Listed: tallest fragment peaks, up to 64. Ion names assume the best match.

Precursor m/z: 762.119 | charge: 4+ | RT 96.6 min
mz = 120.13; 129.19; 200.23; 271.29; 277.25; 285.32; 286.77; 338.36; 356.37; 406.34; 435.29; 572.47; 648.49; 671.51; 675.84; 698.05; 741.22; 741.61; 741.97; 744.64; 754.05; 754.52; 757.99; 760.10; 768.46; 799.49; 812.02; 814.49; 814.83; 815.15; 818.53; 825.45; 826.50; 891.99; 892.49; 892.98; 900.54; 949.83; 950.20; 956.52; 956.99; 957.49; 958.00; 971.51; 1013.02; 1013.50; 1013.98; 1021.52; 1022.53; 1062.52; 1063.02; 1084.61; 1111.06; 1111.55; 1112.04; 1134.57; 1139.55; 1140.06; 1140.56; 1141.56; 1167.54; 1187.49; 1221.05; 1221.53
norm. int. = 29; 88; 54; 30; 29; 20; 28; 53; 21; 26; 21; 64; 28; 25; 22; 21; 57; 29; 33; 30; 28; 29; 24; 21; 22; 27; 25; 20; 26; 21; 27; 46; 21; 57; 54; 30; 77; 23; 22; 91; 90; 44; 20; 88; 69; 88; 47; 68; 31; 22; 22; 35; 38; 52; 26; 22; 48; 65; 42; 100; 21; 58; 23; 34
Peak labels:
120.13  Imm-F
200.23  b2
286.77  y4^2
435.29  y3
572.47  y4
648.49  y10^2
671.51  y5
675.84  y16^3
698.05  y11^2
741.22  y18^3
754.52  y12^2
757.99  precursor-H2O^4
768.46  b6
812.02  y13^2
814.83  y20^3
818.53  y6
825.45  b7
891.99  y14^2
900.54  y22^3
949.83  y23^3
956.52  y15^2
1013.02  y16^2
1021.52  b9
1022.53  b9 iso1
1062.52  y17^2
1111.06  y18^2
1134.57  b10
1139.55  y19^2
1167.54  y9
1221.53  y20^2
Peptide call: AKFEEYGPVIEC(cam)DIVKDYAFVHMER
Chance of being right: 99%
Close rivals: none
Modified residues: carbamidomethylation on C12; Elemental formula: C138H205N33O41S2; Theoretical neutral mass: 3044.4412 Da; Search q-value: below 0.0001; Measured neutral mass: 3044.447 Da

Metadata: The sample analysed here came from Homo sapiens. Enzyme: trypsin. Tandem mass spectra were obtained on Orbitrap Fusion Lumos by means of HCD fragmentation. MS2 resolution: low (0.5 m/z tolerance).